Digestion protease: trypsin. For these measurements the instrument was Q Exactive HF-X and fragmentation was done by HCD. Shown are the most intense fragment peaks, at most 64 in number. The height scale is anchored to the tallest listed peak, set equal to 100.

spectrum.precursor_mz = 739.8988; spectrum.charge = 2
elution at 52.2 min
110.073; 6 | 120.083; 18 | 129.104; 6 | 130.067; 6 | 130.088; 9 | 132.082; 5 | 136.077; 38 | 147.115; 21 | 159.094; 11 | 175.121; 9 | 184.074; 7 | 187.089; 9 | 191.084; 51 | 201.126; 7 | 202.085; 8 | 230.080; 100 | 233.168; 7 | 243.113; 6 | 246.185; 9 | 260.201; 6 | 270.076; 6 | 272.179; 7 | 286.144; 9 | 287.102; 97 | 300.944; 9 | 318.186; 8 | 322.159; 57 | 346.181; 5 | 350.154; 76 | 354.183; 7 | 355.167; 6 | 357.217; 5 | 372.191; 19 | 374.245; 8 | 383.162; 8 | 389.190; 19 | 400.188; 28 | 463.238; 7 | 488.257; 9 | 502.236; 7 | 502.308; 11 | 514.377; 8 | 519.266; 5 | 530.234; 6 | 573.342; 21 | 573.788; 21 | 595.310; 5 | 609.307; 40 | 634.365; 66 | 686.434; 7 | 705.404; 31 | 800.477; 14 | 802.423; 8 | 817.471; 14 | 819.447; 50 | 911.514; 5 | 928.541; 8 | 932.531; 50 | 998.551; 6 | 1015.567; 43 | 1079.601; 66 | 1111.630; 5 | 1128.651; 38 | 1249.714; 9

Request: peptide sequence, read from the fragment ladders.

Precursor (2+) at m/z 739.8988: neutral mass 1477.783 Da.

The y ions, taken from the C-terminus, build up from water plus a proton (19.018):
y1 147.115: +128.097 = K
y2 246.185: +99.070 = V
y3 374.245: +128.060 = Q
y5 634.365: +260.120 = tentatively L/I + M(+15.99), or P + Y, order unknown
y6 705.404: +71.039 = A
y7 819.447: +114.043 = N
y8 932.531: +113.084 = L/I
y9 1079.601: +147.070 = F
y11 1249.714: +170.113 = tentatively A + V, or G + L/I, order unknown
The gap from the last y ion to the whole peptide (MH+) is 229.08, which corresponds to tentatively D + N, order unknown

Reading the b ions from the N-terminus, with a proton (1.007) as the start:
b2 230.080: +229.073 = tentatively D + N, order unknown
b3 287.102: +57.022 = G
b4 400.188: +113.086 = L/I

What the steps support is (229.073 Da)GLFLNA(260.120 Da)QVK; they leave the rest open. L = Leu or Ile.

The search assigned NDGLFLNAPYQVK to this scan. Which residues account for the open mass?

229.073: ND, 229.070 by calculation
260.120: PY, 260.116 by calculation
Total: 1477.757 Da calculated, 1477.783 Da from the precursor.

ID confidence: near certain, 99%
Assigned peaks:
120.083,immonium F
129.104,y1-H2O
130.088,y1-NH3
136.077,immonium Y
147.115,y1
202.085,a2
230.080,b2
246.185,y2
270.076,b3-NH3
286.144,int DGL
287.102,b3
318.186,int GLF
357.217,y3-NH3
372.191,a4
374.245,y3
383.162,b4-NH3
389.190,int PYQ
400.188,b4
488.257,int PYQV
530.234,b5-NH3
634.365,y5
705.404,y6
802.423,y7-NH3
819.447,y7
932.531,y8
1079.601,y9
1249.714,y11